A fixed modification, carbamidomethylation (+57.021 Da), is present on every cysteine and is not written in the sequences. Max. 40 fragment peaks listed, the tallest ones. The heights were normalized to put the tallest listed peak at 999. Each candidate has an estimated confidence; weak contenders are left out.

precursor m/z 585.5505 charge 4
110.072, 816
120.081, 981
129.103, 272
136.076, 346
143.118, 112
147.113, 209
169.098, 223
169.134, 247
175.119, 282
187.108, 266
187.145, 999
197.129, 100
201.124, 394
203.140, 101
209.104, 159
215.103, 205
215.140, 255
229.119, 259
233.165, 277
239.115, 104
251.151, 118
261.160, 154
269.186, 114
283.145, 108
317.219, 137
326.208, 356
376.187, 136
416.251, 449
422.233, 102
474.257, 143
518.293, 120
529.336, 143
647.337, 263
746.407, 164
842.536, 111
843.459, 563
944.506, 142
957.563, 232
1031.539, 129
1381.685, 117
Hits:
#1 VDLFYLHAPDHSTPVEETLR (prob. 90%)
Modified residues: none | Molecular formula: C106H159N27O33 | Calculated mass: 2338.1594 Da | Error: +5.8 ppm | Matched intensity: 62% | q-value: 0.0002 | Measured neutral mass: 2338.173 Da | Residues whose order the peaks leave open: V1-D2, L3-H11, E17-L19
Fragment assignments:
imm. H	110.072
imm. F	120.081
imm. Y	136.076
int(AP)	169.098
int(PV-CO)	169.134
y1	175.119
a2	187.108
int(PV)	197.129
int(DL-CO)	201.124
int(HA)	209.104
b2	215.103
int(DL)	229.119
int(LF-CO)	233.165
int(LH)	251.151
int(LF)	261.160
int(DLF)	376.187
y7²⁺	422.233
y4	518.293
y5	647.337
y6	746.407
y7	843.459
y8	944.506
y9	1031.539
Probable second peptide in the scan: TLDSLLLPTAK [z=2] - y1 147.113, b2 215.140, y4 416.251, y5 529.336, y8 842.536, y9 957.563

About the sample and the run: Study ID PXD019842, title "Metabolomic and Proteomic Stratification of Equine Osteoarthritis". Sample from Equus caballus. Synovial fluid treated with hyaluronidase and filtered; native or ProteoMiner-depleted; trypsin (plus Lys-C for depleted) digestion; nanoLC Q Exactive, 60, 90 or 120 min gradients. Sample conditions: material: synovial fluid; extract: ProteoMiner depleted. Enzymatic digestion was performed using trypsin. Which instrument? Q Exactive.